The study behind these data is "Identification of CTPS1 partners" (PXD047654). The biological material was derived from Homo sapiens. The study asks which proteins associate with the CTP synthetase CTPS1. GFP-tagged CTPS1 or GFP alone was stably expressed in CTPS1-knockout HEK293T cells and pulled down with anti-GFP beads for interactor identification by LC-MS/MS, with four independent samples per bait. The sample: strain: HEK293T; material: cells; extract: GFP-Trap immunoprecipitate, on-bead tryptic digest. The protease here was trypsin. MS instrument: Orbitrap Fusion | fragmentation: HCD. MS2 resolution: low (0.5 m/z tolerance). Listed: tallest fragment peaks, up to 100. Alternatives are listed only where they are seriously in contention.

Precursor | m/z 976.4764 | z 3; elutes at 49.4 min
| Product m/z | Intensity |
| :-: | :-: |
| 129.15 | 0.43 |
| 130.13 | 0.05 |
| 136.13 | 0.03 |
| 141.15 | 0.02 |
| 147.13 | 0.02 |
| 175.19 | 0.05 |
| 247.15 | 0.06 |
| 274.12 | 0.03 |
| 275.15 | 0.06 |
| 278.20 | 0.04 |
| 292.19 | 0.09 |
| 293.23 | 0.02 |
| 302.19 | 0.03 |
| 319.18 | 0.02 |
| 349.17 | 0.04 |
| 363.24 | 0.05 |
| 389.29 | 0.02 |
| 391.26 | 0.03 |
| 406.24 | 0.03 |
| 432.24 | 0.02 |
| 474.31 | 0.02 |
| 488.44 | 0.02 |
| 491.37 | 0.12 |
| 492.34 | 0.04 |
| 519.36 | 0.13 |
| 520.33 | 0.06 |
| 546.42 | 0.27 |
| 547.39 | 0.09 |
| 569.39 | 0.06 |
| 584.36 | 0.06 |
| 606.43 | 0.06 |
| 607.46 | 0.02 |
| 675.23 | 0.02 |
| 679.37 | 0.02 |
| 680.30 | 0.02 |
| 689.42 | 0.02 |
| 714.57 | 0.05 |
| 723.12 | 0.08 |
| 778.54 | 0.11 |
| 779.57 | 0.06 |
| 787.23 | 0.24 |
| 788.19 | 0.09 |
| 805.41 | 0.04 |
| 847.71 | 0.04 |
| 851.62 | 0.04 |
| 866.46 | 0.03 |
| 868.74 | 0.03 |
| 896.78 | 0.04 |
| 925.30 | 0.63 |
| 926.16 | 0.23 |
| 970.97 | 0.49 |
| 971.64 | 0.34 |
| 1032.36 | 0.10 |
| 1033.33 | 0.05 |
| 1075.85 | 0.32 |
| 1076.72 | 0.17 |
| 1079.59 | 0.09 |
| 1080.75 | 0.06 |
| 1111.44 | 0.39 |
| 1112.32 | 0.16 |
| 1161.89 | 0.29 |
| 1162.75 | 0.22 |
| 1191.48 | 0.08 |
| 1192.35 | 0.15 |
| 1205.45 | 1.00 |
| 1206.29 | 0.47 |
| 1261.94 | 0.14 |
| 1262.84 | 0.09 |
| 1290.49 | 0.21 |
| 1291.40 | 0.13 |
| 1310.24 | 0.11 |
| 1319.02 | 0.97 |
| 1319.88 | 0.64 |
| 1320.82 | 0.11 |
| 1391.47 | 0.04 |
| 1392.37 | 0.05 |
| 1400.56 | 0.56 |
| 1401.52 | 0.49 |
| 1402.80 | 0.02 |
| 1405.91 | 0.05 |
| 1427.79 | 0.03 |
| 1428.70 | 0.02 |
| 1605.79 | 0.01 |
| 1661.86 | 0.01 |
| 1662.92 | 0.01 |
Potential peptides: {"KYGGISTASVDFEQPTRDGLGSDNIGSR": "firm"}
Molecular formula: C123H195N37O46
Calculated monoisotopic mass: 2926.4057 Da
Bond coverage: 16 of 27
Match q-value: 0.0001
Protein match: RNA-binding protein 10 (RBM10, P98175)
Location: 837-864
Residues whose order the peaks leave open: V10-D11, E13-Q14, P15-L20, G21-D23, G26-R28
Peak annotations: 1205.45: y23^2, 1319.02: y26^2, 925.30: y17^2, 1400.56: y27^2, 1111.44: y21^2, 1075.85: y20^2, 1161.89: y22^2, 546.42: y5, 787.23: y15^2 or y8-H2O, 1290.49: y25^2, 1261.94: y24^2, 519.36: b5, 491.37: a5, 1032.36: y19^2, 1079.59: b11, 547.39: y5 13C, 292.19: b2, 723.12: y14^2, 1191.48: b23^2, 1080.75: b11 13C, 606.43: b6, 520.33: b5 13C, 275.15: b2-NH3, 805.41: y8, 851.62: y16^2, 349.17: b3, 136.13: immonium Y, 302.19: y3-NH3, 406.24: b4, 389.29: b4-NH3, 607.46: b6 13C, 319.18: y3, 432.24: y4